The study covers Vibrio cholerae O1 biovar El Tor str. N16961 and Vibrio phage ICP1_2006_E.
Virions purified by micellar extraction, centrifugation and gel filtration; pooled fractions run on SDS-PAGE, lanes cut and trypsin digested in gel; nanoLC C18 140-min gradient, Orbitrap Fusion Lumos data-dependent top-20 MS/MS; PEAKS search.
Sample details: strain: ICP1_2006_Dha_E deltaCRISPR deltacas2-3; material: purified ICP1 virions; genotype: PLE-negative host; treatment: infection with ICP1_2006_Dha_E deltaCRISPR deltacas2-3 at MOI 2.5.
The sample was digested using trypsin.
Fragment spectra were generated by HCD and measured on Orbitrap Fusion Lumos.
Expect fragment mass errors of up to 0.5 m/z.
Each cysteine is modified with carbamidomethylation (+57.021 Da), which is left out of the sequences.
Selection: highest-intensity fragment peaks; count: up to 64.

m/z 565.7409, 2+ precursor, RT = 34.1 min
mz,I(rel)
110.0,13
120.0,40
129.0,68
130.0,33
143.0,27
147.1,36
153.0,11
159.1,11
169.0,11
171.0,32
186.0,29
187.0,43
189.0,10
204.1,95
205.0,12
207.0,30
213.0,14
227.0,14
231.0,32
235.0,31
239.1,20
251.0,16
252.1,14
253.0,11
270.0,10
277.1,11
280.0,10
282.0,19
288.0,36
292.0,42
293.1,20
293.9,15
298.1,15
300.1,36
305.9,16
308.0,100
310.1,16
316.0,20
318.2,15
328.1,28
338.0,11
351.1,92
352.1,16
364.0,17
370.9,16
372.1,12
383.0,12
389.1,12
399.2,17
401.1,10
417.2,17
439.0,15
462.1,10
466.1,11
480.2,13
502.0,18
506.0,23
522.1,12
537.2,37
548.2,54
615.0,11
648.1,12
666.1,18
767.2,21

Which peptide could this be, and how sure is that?
M[+15.9949]SETEGEFGK
Posterior probability: 99%

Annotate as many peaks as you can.
  147.1 y1+
  204.1 y2+
  351.1 y3+
  480.2 y4+
  537.2 y5+
  666.1 y6+
  767.2 y7+
  235.0 b2+
  364.0 b3+
  129.0 y1-H2O+
  186.0 y2-H2O+
  207.0 a2+
  352.1 y3+ 13C

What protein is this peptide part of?
3-hydroxydecanoyl-[acyl-carrier-protein] dehydratase (fabA, Q9KS00, Vibrio cholerae), residues 43 to 52.

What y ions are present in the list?
y1, y2, y3, y4, y5, y6 and y7.

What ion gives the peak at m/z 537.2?
At m/z 537.2 the ion is y5+, which denotes the last 5 residues (GEFGK), charge 1+.